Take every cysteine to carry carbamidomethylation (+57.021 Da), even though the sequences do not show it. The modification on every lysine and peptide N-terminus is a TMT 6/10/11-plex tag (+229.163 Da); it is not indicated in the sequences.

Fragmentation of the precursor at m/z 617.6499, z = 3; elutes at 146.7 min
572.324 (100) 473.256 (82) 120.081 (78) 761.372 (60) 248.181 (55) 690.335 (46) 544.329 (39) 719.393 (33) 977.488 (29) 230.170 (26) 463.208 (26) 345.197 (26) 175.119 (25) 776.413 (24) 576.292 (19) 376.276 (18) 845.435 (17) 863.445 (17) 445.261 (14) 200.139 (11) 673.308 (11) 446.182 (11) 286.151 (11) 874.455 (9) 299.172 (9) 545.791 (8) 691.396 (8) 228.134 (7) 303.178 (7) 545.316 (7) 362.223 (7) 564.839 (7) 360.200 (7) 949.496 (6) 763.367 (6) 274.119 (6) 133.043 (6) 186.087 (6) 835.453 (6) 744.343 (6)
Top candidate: DQVFGSNLANLCQR
Confidence: secure
Could also be: none close
Chemical formula: C75[13C]4H128N23[15N]O25S; Theoretical neutral mass: 1849.9308 Da; Error: -1.6 ppm; Matched intensity: 86%; Organism: Homo sapiens
Ions assigned:
ion	m/z
F immonium	120.081
C(cam) immonium	133.043
y1	175.119
internal AN	186.087
internal QV-CO	200.139
internal QV	228.134
whole tag	230.170
y2-NH3	286.151
internal NLA	299.172
y2	303.178
b1	345.197
a2	445.261
y3-NH3	446.182
y3	463.208
b2	473.256
a3	544.329
b3	572.324
y4	576.292
y5-NH3	673.308
y5	690.335
a4	691.396
b4	719.393
y6-NH3	744.343
y6	761.372
b5	776.413
a6	835.453
b6-H2O	845.435
b6	863.445
y7	874.455
a7	949.496
b7	977.488

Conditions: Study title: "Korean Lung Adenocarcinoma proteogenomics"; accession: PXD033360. The sample comes from Homo sapiens. The sample: material: lung tissue; clinical group: never-smoker lung adenocarcinoma without EGFR or ALK alteration; extract: tryptic peptides, high-pH reversed-phase fraction, global proteome; fraction: 23. Digestion of the proteins employed trypsin. Run on Q Exactive, fragmented with HCD.